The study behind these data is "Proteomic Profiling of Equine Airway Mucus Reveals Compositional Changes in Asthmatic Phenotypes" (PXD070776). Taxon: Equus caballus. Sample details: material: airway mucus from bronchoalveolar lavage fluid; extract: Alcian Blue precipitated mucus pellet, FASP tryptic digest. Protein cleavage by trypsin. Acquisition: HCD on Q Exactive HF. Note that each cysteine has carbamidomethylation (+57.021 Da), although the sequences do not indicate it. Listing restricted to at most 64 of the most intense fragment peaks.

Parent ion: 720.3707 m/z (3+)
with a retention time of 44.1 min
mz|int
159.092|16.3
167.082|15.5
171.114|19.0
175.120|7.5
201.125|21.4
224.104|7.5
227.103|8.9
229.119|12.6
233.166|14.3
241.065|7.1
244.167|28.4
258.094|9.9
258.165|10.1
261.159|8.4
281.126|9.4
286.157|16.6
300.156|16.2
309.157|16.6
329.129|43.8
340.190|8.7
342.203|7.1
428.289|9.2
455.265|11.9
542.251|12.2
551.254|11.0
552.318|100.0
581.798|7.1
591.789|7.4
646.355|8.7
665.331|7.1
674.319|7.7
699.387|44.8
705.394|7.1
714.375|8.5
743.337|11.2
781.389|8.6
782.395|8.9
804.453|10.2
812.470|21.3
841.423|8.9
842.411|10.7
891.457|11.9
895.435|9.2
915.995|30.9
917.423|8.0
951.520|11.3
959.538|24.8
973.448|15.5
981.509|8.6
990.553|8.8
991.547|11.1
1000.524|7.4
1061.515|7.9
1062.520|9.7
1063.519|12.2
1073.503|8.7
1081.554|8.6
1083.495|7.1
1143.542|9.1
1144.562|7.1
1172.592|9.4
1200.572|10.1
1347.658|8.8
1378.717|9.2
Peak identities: none made
Ranking: unknown
Observed mass: 2158.090 Da